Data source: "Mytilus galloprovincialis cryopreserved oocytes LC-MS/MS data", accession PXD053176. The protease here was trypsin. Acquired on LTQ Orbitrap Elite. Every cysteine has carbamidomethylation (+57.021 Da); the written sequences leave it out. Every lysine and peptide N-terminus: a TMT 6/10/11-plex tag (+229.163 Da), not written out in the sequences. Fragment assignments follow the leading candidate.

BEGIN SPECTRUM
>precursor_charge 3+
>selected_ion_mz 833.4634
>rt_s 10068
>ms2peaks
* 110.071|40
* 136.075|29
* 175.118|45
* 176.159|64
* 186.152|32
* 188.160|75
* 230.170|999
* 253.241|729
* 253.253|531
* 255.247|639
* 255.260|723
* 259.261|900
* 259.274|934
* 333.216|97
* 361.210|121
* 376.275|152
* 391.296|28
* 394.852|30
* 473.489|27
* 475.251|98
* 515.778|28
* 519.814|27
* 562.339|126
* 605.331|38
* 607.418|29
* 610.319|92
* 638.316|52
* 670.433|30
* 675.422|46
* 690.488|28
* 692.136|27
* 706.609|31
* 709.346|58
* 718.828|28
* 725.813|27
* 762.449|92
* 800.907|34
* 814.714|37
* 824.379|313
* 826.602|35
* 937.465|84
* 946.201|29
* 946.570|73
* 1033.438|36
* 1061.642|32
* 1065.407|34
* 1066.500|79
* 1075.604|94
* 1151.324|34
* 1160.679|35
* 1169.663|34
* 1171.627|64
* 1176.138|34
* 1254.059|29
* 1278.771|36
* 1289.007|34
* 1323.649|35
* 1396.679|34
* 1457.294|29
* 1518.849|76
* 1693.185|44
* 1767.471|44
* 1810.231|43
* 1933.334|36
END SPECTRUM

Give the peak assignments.
ion	m/z
y1	376.28
y3	562.34
y4	675.42
y5	762.45
y7	946.57
y8	1075.60
b1	361.21
b2	475.25
b3	638.32
b4	709.35
b5	824.38
b6	937.47
b7	1066.50
a1	333.22
a3	610.32
immonium Y	136.08
cleaved tag	230.17

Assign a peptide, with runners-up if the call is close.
{"MNYADIEKEIASLGEK": "confident"}

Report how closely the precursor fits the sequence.
The mass error is -0.9 ppm, as the calculated m/z is 833.4642.

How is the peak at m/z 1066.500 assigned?
It is b7 at m/z 1066.500: the first 7 residues (MNYADIE), charge 1+.